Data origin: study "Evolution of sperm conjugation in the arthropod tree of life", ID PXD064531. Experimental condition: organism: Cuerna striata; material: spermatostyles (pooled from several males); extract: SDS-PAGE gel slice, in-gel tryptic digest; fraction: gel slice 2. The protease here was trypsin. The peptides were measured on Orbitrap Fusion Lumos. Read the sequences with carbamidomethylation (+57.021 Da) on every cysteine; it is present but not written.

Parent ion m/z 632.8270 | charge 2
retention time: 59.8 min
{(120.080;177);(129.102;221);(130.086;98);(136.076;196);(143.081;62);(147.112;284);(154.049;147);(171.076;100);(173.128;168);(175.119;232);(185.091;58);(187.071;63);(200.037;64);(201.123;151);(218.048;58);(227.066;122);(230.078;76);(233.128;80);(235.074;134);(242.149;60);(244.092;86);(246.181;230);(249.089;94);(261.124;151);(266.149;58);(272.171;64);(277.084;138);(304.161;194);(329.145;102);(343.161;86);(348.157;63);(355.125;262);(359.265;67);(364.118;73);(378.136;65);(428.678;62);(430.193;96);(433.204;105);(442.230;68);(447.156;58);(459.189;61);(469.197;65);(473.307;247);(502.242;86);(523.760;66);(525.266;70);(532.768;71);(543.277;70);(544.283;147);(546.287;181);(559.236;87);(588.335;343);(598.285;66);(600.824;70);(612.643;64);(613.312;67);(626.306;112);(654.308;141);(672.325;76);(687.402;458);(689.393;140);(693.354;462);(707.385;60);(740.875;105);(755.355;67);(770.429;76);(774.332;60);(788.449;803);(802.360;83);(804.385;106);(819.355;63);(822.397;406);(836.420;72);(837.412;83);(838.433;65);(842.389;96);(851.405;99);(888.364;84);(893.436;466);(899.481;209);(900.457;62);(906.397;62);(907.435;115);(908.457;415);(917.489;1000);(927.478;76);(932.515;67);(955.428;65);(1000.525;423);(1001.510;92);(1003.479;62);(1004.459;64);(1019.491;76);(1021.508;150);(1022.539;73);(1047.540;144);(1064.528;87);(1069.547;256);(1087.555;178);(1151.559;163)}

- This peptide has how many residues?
  Peptide length = 11 residues.

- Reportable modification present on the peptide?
  Yes, it carries oxidation on M3.

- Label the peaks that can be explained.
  [(147.112, "y(1) +K"), (246.181, "y(2) +V"), (359.265, "y(3) +I"), (473.307, "y(4) +N"), (588.335, "y(5) +D"), (687.402, "y(6) +V"), (788.449, "y(7) +T"), (917.489, "y(8) +E"), (1064.528, "y(9) +M[+15.9949]"), (532.768, "y(9)²⁺"), (1151.559, "y(10) +S"), (201.123, "b(2) +LS"), (348.157, "b(3) +M[+15.9949]"), (129.102, "y(1)-H2O"), (130.086, "y(1)-NH3"), (899.481, "y(8)-H2O"), (900.457, "y(8)-NH3"), (1000.525, "y(9)-CH4SO"), (523.760, "y(9)-H2O²⁺"), (1087.555, "y(10)-CH4SO"), (459.189, "b(4)-H2O"), (774.332, "b(7)-H2O"), (842.389, "b(8)-CH4SO"), (173.128, "a(2)"), (600.824, "precursor-CH4SO²⁺"), (329.145, "internal VDN"), (343.161, "internal DNI"), (364.118, "internal SM[+15.9949]E"), (430.193, "internal TVDN"), (442.230, "internal VDNI")]

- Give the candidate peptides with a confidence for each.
  LSM[+15.9949]ETVDNIVK, 0.99
Looks chimeric with: EDQAEFLEER/2 at m/z 633.29, with y(1) 175.119, y(2) 304.161, y(3) 433.204, y(4) 546.287, y(5) 693.354, y(6) 822.397, y(7) 893.436